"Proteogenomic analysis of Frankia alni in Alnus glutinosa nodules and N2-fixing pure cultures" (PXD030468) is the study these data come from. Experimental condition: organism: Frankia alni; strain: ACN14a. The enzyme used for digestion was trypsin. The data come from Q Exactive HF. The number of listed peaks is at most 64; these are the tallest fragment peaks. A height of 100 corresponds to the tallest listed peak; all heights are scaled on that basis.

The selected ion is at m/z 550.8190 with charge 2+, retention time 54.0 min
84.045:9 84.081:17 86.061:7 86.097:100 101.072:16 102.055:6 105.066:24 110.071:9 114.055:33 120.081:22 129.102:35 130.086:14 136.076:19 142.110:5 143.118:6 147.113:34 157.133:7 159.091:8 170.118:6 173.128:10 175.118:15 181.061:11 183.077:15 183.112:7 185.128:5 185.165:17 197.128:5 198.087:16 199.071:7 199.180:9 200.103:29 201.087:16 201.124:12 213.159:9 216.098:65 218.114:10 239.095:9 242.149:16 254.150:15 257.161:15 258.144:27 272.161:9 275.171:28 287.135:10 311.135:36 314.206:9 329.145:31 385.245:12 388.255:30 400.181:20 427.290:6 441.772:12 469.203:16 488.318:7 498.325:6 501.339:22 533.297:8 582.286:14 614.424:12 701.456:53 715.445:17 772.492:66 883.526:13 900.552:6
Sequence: [+42.0106]-ASQASLLLQK (confidence 99%)
PTMs: acetylation on the N-terminus
Chemical formula: C48H85N13O16
Calculated monoisotopic mass: 1099.6237 Da
Mass error: -0.3 ppm
Bonds covered: 9 of 9
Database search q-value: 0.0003
Precursor neutral mass: 1099.623 Da
Order not fixed by the main ion series: none
Peak labels:
84.045 9 Imm-Q-NH3
84.081 17 Imm-K-NH3
86.061 7 a1
86.097 100 Imm-L/I
101.072 16 Imm-Q
102.055 6 ?
105.066 24 ?
110.071 9 ?
114.055 33 b1
120.081 22 ?
129.102 35 y1-H2O
130.086 14 y1-NH3
136.076 19 ?
142.110 5 ?
143.118 6 ?
147.113 34 y1
157.133 7 ?
159.091 8 ?
170.118 6 ?
173.128 10 int SL-CO
175.118 15 ?
181.061 11 ?
183.077 15 b2-H2O
183.112 7 int SL-H2O
185.128 5 ?
185.165 17 ?
197.128 5 ?
198.087 16 int SQ-H2O
199.071 7 ?
199.180 9 ?
200.103 29 int QA
201.087 16 b2
201.124 12 int SL
213.159 9 ?
216.098 65 int SQ
218.114 10 ?
239.095 9 ?
242.149 16 int LQ
254.150 15 int ASL-H2O
257.161 15 y2-H2O
258.144 27 y2-NH3
272.161 9 int ASL
275.171 28 y2
287.135 10 int SQA
311.135 36 b3-H2O
314.206 9 int SLL
329.145 31 b3
385.245 12 int ASLL
388.255 30 y3
400.181 20 b4
427.290 6 int SLLL
441.772 12 y8-H2O++
469.203 16 b5-H2O
488.318 7 ?
498.325 6 ?
501.339 22 y4
533.297 8 ?
582.286 14 b6-H2O
614.424 12 y5
701.456 53 y6
715.445 17 ?
772.492 66 y7
883.526 13 y8-NH3
900.552 6 y8